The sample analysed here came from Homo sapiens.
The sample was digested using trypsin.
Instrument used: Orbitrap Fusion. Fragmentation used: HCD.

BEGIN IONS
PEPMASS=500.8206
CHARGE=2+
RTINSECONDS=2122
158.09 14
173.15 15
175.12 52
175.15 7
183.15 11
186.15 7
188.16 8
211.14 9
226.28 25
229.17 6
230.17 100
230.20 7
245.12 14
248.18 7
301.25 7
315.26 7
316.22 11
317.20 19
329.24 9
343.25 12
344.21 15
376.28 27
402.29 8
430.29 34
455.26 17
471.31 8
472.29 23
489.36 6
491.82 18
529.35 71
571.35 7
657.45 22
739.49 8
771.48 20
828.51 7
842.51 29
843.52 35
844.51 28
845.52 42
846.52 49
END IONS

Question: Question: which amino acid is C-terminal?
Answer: R (arginine).

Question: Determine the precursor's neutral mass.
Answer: Mass (neutral) 999.627 Da, computed as (m/z − 1.00728) × 2.

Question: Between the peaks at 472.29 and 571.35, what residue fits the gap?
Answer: The residue mass of valine (V) is 99.07, which matches the gap of 99.06.

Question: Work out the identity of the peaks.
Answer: [(175.12, "y1"), (472.29, "y4"), (571.35, "y5"), (317.20, "b1"), (430.29, "b2"), (529.35, "b3"), (739.49, "b5"), (158.09, "y1-NH3"), (245.12, "y2-NH3"), (455.26, "y4-NH3"), (402.29, "a2"), (491.82, "precursor-H2O²⁺"), (230.17, "cleaved tag")]

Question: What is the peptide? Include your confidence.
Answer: {"[+229.1629]-SIVPISR": "probable"}